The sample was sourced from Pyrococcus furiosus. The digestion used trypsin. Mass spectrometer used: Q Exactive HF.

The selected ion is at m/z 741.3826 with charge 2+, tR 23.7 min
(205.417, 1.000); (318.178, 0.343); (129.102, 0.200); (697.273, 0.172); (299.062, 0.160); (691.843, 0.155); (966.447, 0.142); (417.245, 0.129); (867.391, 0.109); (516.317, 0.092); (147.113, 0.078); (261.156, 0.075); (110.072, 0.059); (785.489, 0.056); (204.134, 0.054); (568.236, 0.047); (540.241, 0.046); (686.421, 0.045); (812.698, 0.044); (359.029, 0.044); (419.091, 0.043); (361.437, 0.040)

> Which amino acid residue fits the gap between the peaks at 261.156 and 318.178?
A difference of 57.022 is observed; it matches glycine (G), residue mass 57.021.

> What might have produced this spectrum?
VSEDHEVAVVVGGGK [high]

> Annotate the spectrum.
  318.18 y4
  129.10 y1-H2O
  697.27 b6
  691.84 y14 2+
  966.45 b9
  417.25 y5
  867.39 b8
  516.32 y6
  147.11 y1
  261.16 y3
  110.07 Imm-H
  785.49 y9
  204.13 y2
  568.24 b5
  540.24 a5
  686.42 y8

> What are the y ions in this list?
y1, y2, y3, y4, y5, y6, y8, y9 and y14.

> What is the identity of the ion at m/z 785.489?
m/z 785.489, ion y9, the last 9 residues (VAVVVGGGK), charge 1+.

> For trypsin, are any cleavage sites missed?
Missed cleavages: none.